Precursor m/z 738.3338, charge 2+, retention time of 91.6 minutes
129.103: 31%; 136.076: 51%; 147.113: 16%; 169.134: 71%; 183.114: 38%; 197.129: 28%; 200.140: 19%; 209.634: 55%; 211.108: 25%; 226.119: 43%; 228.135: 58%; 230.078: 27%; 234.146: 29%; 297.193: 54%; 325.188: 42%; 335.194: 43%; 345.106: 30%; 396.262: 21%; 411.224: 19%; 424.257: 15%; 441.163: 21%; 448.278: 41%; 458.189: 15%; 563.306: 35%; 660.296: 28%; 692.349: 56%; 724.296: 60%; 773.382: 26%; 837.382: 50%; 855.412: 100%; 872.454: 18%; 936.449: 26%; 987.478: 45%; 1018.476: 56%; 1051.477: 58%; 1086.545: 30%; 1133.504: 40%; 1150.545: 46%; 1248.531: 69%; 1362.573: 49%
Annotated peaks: {"y1 +K": 147.113, "y2 +S": 234.146, "y3 +T": 335.194, "y4 +L": 448.278, "y5 +D": 563.306, "y6 +E": 692.349, "y7 +Y": 855.412, "y8 +Y": 1018.476, "y9 +D": 1133.504, "y10 +D": 1248.531, "y11 +N": 1362.573, "b2 +IN": 228.135, "b4 +DD": 458.189, "y1-18": 129.103, "b2-17": 211.108, "b4-17": 441.163, "a2": 200.140, "internal-ND": 230.078, "internal-NDD": 345.106, "Imm-Y": 136.076}
Assignment: INDDYYEDLTSK (0.99)
Formula: C64H94N14O26
Monoisotopic mass: 1474.6464 Da
Precursor mass error: +4.5 ppm
Intensity explained: 51%
Bonds covered: 11 of 11
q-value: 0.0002
Order taken from the database: none

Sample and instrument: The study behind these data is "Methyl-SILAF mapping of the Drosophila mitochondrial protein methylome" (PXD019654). The sample was taken from Drosophila melanogaster. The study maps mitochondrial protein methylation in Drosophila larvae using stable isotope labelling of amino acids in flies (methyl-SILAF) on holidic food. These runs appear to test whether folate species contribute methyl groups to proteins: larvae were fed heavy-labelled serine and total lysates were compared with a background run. Enzymatic digestion was performed using trypsin. MS2 fragmentation method: HCD.